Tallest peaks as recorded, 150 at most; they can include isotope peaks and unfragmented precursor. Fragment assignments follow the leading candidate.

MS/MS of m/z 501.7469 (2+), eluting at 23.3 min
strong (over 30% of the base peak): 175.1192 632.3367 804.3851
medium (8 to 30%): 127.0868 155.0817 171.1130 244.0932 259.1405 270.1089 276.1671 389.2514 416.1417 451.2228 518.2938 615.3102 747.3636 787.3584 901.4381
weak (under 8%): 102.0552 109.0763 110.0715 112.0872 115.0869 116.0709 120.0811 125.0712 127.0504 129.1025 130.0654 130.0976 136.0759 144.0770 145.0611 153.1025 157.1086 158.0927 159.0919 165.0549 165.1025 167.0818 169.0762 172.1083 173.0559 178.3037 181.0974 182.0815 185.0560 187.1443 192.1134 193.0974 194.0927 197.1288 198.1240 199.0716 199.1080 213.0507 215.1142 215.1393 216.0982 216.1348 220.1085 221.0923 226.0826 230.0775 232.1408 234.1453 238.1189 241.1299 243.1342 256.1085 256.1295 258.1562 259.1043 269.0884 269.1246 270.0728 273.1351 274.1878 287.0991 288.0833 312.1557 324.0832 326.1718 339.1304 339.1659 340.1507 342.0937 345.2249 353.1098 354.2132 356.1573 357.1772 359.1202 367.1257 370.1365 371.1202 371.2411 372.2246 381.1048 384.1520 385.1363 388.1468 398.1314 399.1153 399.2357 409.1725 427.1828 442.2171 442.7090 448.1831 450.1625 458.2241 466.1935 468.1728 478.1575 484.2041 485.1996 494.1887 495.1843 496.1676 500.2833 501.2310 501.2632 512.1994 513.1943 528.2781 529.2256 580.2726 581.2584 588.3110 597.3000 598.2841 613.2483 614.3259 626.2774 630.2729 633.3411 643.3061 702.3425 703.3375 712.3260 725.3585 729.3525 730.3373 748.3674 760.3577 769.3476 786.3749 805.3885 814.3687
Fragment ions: 175.1192 y1, 276.1671 y2, 389.2514 y3, 518.2938 y4, 632.3367 y5, 747.3636 y6, 804.3851 y7, 901.4381 y8, 451.2228 y8++, 199.1080 b2, 256.1295 b3, 485.1996 b5, 157.1086 y1-H2O, 158.0927 y1-NH3, 258.1562 y2-H2O, 259.1405 y2-NH3, 371.2411 y3-H2O, 372.2246 y3-NH3, 500.2833 y4-H2O, 614.3259 y5-H2O, 615.3102 y5-NH3, 729.3525 y6-H2O, 730.3373 y6-NH3, 786.3749 y7-H2O, 787.3584 y7-NH3, 442.2171 y8-H2O++, 442.7090 y8-NH3++, 181.0974 b2-H2O, 238.1189 b3-H2O, 468.1728 b5-NH3, 171.1130 a2, 127.0868 internal PG-CO, 145.0611 internal GD-CO, 155.0817 internal PG, 173.0559 internal GD, 187.1443 internal IT-CO, 197.1288 internal IT-H2O, 215.1393 internal IT, 216.0982 internal NE-CO, 226.0826 internal NE-H2O, 230.0775 internal DN, 243.1342 internal EI, 244.0932 internal NE, 270.1089 internal PGD, 287.0991 internal GDN, 339.1659 internal NEI-H2O, 357.1772 internal NEI, 359.1202 internal DNE, 384.1520 internal PGDN, 416.1417 internal GDNE, 458.2241 internal NEIT, 513.1943 internal PGDNE, 626.2774 internal PGDNEI, 102.0552 immonium E, 112.0872 immonium R-NH3, 633.3411 y5 13C, 748.3674 y6 13C, 805.3885 y7 13C
Best hit: TPGDNEITR
Confidence: 99%
Other contenders: none close
PTMs: none; Elemental formula: C40H67N13O17; Precursor error: +1.5 ppm; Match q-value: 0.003; Observed mass: 1001.479 Da; Termini: one end was not made by the enzyme; Residues whose order the peaks leave open: none

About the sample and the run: Sample species: Scylla paramamosain. The digestion used trypsin. Setup: Orbitrap Fusion Lumos, HCD.